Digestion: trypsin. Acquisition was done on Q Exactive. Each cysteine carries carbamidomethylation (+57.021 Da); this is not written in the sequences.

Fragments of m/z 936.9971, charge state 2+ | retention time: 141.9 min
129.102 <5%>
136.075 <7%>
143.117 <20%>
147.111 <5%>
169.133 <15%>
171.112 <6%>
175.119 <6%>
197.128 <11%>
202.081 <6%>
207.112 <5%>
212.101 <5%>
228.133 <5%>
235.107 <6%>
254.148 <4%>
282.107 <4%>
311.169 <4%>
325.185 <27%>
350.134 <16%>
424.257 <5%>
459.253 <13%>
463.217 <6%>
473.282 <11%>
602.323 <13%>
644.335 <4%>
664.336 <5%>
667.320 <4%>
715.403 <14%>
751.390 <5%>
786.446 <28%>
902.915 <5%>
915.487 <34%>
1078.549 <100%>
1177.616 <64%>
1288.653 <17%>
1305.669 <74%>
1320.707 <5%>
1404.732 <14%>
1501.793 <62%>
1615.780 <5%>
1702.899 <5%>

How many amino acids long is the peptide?
17 residues in total.

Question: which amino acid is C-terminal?
Residue: arginine (R).

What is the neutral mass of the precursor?
By the relation M = (m/z − 1.00728) × 2, M is 1871.980 Da.

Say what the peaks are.
mz,ion
175.12,y1 +R
473.28,y4 +NLA
602.32,y5 +E
715.40,y6 +I
786.45,y7 +A
915.49,y8 +E
1078.55,y9 +Y
1177.62,y10 +V
1305.67,y11 +Q
1404.73,y12 +V
1501.79,y13 +P
171.11,b2 +GI
1288.65,y11-NH3
644.34,y11-H2O 2+
143.12,a2
169.13,int. PV-CO
197.13,int. PV
202.08,int. SN
212.10,int. NP
228.13,int. VQ
311.17,int. NPV
325.19,int. PVQ
424.26,int. PVQV
463.22,int. VYEA
136.08,imm Y

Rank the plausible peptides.
1. GISNPVQVYEAIENLAR (99%)

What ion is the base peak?
The ion at m/z 1078.549 is y9, corresponding to the last 9 residues (YEAIENLAR), charge 1+.

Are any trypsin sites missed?
No site was missed.